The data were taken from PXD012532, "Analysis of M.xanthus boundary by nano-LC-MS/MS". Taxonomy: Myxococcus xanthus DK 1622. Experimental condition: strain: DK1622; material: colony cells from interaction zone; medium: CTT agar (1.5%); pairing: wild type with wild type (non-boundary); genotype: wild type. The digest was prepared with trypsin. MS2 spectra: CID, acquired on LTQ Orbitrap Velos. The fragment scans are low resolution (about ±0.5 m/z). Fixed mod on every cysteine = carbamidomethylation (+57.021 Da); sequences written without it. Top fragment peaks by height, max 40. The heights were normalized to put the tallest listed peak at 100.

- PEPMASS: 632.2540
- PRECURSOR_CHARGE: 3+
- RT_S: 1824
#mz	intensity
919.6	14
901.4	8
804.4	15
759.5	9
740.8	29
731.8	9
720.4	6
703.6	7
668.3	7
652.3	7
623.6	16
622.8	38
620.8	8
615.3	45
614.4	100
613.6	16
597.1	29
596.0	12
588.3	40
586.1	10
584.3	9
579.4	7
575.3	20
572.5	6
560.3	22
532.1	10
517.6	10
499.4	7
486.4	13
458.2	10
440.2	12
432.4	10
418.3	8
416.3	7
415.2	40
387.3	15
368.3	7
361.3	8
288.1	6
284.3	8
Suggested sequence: CAEAQCQQDTQCPGGGK (firm, 99%)
PTMs: only the fixed ones
Elemental formula: C71H115N25O30S3
Calculated monoisotopic mass: 1893.7404 Da
Precursor error: -0.1 ppm
Matched intensity: 38%
Backbone bonds with an ion: 7 of 16
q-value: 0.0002
Neutral mass: 1893.740 Da
Residues whose order the peaks leave open: C1-E3, A4-Q5, Q7-D9, P13-K17
Assigned peaks:
  288.1 y6^2+
  361.3 b3
  415.2 y5
  416.3 y5 13C
  560.3 b5
  575.3 y6
  579.4 y11-H2O^2+
  588.3 y11^2+
  597.1 b10^2+
  668.3 y12^2+
  720.4 b6
  731.8 b12-H2O^2+
  740.8 b12^2+
  804.4 y8
  901.4 y9-H2O